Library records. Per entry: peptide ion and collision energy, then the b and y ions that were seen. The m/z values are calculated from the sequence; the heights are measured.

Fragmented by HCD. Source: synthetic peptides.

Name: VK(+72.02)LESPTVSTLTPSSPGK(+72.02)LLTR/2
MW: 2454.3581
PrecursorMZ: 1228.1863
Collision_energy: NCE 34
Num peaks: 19
175.119 8 y1
276.167 2 y2
300.192 59 b2
389.251 3 y3
413.276 23 b3
542.318 9 b4
629.350 4 b5
827.451 3 b7
856.525 22 y7
926.519 5 b8
943.557 8 y8
1127.642 100 y10
1228.690 61 y11
1341.774 18 y12
1442.821 14 y13
1529.853 45 y14
1628.922 4 y15
1827.022 24 y17
1914.054 7 y18

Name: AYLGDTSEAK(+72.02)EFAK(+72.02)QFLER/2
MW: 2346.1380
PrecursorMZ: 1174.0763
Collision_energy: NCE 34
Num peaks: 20
175.119 57 y1
235.108 56 b2
304.162 20 y2
348.192 10 b3
417.246 22 y3
520.240 6 b5
564.314 44 y4
621.288 6 b6
692.373 39 y5
837.362 4 b8
892.489 54 y6
963.526 59 y7
1108.516 4 b10
1110.594 79 y8
1239.637 100 y9
1439.753 66 y10
1510.790 68 y11
1639.833 27 y12
1726.865 29 y13
1827.912 18 y14

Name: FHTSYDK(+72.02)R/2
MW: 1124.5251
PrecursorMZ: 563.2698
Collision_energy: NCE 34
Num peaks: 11
175.119 13 y1
285.135 97 b2
375.235 72 y2
386.182 7 b3
421.206 1 y6^2
489.736 15 y7^2
653.325 6 y4
740.357 33 y5
751.305 2 b6
841.405 100 y6
978.464 2 y7

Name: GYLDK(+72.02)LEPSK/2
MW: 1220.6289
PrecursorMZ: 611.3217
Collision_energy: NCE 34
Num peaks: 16
147.113 11 y1
221.092 31 b2
234.145 16 y2
331.198 100 y3
334.176 4 b3
387.224 2 y6^2
444.737 1 y7^2
449.203 1 b4
460.240 16 y4
501.279 4 y8^2
573.324 17 y5
649.319 3 b5
762.403 1 b6
773.440 20 y6
888.467 48 y7
1001.551 29 y8

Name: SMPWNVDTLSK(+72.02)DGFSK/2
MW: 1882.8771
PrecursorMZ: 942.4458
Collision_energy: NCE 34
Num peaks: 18
147.113 11 y1
219.080 16 b2
234.145 27 y2
316.133 9 b3
381.213 10 y3
438.235 60 y4
553.262 42 y5
715.323 3 b6
753.378 30 y6
833.410 17 y14^2
840.410 75 y7
953.494 30 y8
1054.542 51 y9
1169.568 100 y10
1268.637 46 y11
1382.680 70 y12
1568.759 15 y13
1665.812 9 y14

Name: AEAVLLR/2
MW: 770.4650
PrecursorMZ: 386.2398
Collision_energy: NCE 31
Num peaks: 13
175.119 16 y1
201.087 47 b2
250.681 2 y4^2
272.124 15 b3
286.200 1 y5^2
288.203 10 y2
371.193 1 b4
401.287 30 y3
484.277 1 b5
500.355 25 y4
571.393 100 y5
597.361 1 b6
700.435 7 y6

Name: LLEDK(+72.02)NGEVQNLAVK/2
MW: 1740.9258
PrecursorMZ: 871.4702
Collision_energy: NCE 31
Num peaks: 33
147.113 54 y1
227.175 100 b2
246.181 38 y2
317.218 51 y3
356.218 16 b3
386.240 2 y7^2
430.302 21 y4
471.245 20 b4
486.238 3 b8^2
535.772 3 b9^2
544.345 35 y5
636.351 3 y11^2
656.823 1 b11^2
671.361 11 b5
672.404 47 y6
713.365 3 b12^2
758.386 3 y13^2
771.472 38 y7
785.404 3 b6
798.417 1 b14^2
814.928 3 y14^2
842.425 4 b7
900.515 14 y8
957.536 76 y9
971.468 3 b8
1070.536 4 b9
1071.579 65 y10
1198.595 2 b10
1271.695 14 y11
1312.638 2 b11
1386.722 17 y12
1425.722 1 b12
1515.765 15 y13

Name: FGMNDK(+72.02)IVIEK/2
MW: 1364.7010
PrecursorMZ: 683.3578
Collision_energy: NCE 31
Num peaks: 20
147.113 100 y1
205.097 72 b2
276.155 74 y2
336.138 28 b3
383.165 2 b6^2
389.239 72 y3
488.308 66 y4
515.793 7 y8^2
545.784 7 b9^2
565.208 18 b5
601.392 27 y5
609.824 1 y10^2
765.324 10 b6
801.508 16 y6
878.408 3 b7
916.535 37 y7
977.476 16 b8
1030.578 39 y8
1161.618 5 y9
1218.640 24 y10

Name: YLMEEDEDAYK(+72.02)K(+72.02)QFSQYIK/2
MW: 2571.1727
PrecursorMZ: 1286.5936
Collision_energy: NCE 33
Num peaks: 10
147.113 46 y1
277.155 100 b2
423.260 24 y3
638.351 68 y5
785.419 27 y6
896.444 28 y13^2
913.478 53 y7
1113.594 67 y8
1313.710 63 y9
1547.810 32 y11

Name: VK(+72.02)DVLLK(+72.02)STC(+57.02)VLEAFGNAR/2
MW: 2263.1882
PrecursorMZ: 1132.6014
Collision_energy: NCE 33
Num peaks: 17
175.119 10 y1
246.156 5 y2
300.192 35 b2
360.199 3 y3
415.219 100 b3
417.220 24 y4
514.287 26 b4
564.289 20 y5
627.371 17 b5
635.326 36 y6
644.844 1 b10^2
740.455 10 b6
764.369 23 y7
877.453 25 y8
940.571 5 b7
976.521 11 y9
1027.603 1 b8

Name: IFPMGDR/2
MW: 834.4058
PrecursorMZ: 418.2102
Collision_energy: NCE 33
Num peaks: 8
175.119 61 y1
261.160 6 b2
288.134 37 y5^2
290.146 3 y2
347.167 28 y3
478.208 58 y4
575.261 100 y5
722.329 5 y6